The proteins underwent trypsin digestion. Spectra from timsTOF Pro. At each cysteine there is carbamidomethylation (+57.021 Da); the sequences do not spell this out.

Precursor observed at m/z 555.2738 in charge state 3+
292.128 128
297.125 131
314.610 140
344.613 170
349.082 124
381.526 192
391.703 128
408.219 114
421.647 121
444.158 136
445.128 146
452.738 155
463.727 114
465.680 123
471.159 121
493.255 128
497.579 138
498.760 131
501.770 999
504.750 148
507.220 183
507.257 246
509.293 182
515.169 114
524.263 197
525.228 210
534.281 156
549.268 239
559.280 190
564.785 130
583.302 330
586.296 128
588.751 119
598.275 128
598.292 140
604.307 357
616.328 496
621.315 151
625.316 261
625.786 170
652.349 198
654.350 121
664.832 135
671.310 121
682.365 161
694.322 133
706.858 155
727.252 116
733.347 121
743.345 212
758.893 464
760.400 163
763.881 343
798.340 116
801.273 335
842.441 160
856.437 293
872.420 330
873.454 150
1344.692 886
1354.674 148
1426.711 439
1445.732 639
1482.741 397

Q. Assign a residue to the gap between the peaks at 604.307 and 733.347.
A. Gap 129.040: glutamate (E), residue mass 129.043.

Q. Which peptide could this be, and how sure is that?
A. M[+15.9949]ATNLDIREPSCLK (0.99)

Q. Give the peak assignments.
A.
y8 2+: 501.770
y11: 1344.692
y12: 1445.732
y13 2+: 758.893
y5: 604.307
y7-NH3: 872.420
y4: 507.257
p-H2O 3+: 549.268
y9 2+: 559.280
a3: 292.128
y8-NH3 2+: 493.255
y5-H2O: 586.296
b6-CH4SO: 598.275
y6: 733.347

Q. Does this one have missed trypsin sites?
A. 1 in total, after R8.

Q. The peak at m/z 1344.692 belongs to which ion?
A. m/z 1344.692, ion y11, the last 11 residues (NLDIREPSCLK), charge 1+.

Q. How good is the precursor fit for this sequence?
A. The mass error is -4.4 ppm, as the calculated m/z is 555.2763.

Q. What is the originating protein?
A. Alpha-2-macroglobulin (LOC116038995, A0A8C9X650, Sander lucioperca), residues 642 to 655 (other genes whose proteins hold it: 1).